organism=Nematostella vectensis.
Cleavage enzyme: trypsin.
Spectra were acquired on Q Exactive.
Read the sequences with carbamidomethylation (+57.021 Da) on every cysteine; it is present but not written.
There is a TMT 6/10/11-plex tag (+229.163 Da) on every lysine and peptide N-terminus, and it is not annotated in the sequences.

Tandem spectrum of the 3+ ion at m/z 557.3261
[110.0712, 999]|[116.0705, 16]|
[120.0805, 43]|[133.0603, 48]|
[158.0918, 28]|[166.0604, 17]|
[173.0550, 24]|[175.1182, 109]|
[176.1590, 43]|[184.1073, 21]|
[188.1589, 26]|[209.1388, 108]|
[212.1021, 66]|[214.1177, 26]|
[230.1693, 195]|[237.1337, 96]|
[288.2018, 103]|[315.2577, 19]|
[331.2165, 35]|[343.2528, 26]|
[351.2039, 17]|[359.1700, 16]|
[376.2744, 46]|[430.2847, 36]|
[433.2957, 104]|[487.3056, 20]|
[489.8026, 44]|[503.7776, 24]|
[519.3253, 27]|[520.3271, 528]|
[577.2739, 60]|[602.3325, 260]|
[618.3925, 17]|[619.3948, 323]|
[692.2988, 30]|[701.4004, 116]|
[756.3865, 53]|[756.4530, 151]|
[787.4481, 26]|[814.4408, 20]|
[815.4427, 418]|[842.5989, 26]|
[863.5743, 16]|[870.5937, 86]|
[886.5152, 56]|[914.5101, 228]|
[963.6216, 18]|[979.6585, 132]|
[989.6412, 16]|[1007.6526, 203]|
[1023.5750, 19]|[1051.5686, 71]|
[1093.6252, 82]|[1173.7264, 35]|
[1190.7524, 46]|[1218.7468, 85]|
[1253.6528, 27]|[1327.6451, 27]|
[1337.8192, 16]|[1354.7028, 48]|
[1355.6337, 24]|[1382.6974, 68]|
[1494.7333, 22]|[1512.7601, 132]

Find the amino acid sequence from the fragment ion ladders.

For the precursor at m/z 557.3261 in charge state 3+, the neutral mass is 1668.956 Da.

Reading the y ions from the C-terminus, with water plus a proton (19.018) as the start:
y1 376.2744: +357.2566 = K(+229.16)
y2 433.2957: +57.0213 = G
y3 520.3271: +87.0314 = S
y4 619.3948: +99.0677 = V
y5 756.4530: +137.0582 = H
Delta mass, final y ion to intact peptide (MH+): 913.51 = a stretch of undetermined residues

b ions read from the N-terminal end; the starting point is a proton (1.007):
b1 331.2165: +330.2092 = T with the terminal +229.16
b2 430.2847: +99.0682 = V
b3 487.3056: +57.0209 = G
b4 602.3325: +115.0269 = D
b5 701.4004: +99.0679 = V
b6 815.4427: +114.0423 = N
b7 914.5101: +99.0674 = V
b8 1051.5686: +137.0585 = H

The peptide matched here is TVGDVNVHVSGK; its mass is calculated as 1668.956 Da.

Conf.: 99%
Interpreted peaks: imm(H) = 110.07 | int. GD = 173.06 | int. VH-CO = 209.14 | int. VN = 214.12 | tag ion = 230.17 | int. VH = 237.13 | b1 = 331.22 | y1 = 376.27 | b2 = 430.28 | y2 = 433.30 | b3 = 487.31 | y3 = 520.33 | b4 = 602.33 | y4 = 619.39 | b5 = 701.40 | y5 = 756.45 | a6 = 787.45 | b6 = 815.44 | a7 = 886.52 | b7 = 914.51 | a8 = 1023.58 | b8 = 1051.57